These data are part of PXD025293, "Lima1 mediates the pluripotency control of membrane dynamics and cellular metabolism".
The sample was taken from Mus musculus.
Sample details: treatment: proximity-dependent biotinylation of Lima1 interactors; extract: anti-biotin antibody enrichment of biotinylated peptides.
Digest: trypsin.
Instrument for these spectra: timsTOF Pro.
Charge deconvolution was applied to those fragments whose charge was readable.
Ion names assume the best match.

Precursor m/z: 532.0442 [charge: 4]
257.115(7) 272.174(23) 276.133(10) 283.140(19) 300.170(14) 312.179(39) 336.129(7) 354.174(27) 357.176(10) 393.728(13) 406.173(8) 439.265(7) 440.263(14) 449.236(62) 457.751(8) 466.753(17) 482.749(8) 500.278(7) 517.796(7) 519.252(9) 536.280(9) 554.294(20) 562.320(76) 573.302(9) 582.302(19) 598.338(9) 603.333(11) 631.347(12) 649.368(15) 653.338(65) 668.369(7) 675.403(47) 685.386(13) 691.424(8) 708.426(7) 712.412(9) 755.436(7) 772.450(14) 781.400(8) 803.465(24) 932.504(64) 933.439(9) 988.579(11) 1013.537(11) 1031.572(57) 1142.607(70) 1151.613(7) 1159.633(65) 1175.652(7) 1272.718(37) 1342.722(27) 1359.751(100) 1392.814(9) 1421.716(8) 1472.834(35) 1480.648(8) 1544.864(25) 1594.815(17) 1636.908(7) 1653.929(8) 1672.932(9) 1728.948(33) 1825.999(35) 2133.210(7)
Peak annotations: 1359.751 is y11, 562.320 is y4, 1142.607 is y9-NH3, 653.338 is b6, 1159.633 is y9, 932.504 is y7, 449.236 is y3, 1031.572 is y8, 675.403 is y5, 312.179 is y2, 1272.718 is y10, 1825.999 is y16, 1472.834 is y12, 1728.948 is y15, 1342.722 is y11-NH3, 354.174 is internal PGQA, 803.465 is y6, 272.174 is a2, 554.294 is internal PGQALS, 283.140 is internal PGQ, 582.302 is b5, 466.753 is y7^2, 300.170 is b2, 357.176 is internal QVE, 1653.929 is y14-H2O, 457.751 is y7-H2O^2, 1175.652 is b11-H2O
Candidate sequences:
1. LWPGQALSLQVEQLLHHR - 0.99
Mods: none | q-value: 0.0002 | Observed mass: 2124.148 Da | Termini: one end was not made by the enzyme | Residues whose order the peaks leave open: L1-W2, G4-Q5, H17-R18